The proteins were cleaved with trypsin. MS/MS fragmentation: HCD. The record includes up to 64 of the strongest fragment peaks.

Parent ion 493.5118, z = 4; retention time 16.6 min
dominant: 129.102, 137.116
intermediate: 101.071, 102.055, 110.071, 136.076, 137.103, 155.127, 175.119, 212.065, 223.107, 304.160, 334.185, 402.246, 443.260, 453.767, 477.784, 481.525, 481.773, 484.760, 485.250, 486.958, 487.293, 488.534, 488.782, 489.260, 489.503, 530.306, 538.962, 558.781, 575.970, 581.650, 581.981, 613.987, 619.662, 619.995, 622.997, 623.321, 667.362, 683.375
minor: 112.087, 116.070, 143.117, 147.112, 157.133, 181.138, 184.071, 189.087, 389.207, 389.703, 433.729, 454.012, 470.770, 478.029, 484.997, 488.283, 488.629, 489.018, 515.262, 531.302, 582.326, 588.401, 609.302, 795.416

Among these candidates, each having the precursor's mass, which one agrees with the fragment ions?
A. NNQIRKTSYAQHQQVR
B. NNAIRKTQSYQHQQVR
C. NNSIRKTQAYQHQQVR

Which one? A, NNQIRKTSYAQHQQVR. Looking at matched b and y ions, we get 13 for A, 8 for B and 9 for C.

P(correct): 99%
Peak annotations:
m/z 110.07: imm H
m/z 175.12: y1+
m/z 530.31: y4+
m/z 667.36: y5+
m/z 136.08: imm Y
m/z 334.19: y5++
m/z 101.07: imm Q
m/z 558.78: y9++
m/z 581.98: y14+++ isotope
m/z 402.25: y3+
m/z 620.00: y15+++ isotope
m/z 581.65: y14+++
m/z 212.07: b2-NH3+
m/z 489.26: precursor-NH3++++
m/z 538.96: y13+++
m/z 619.66: y15+++
m/z 515.26: y8++
m/z 112.09: imm R-NH3
m/z 489.02: precursor-H2O++++
m/z 795.42: y6+
m/z 389.70: y6-NH3++
m/z 433.73: y7++
m/z 609.30: y10++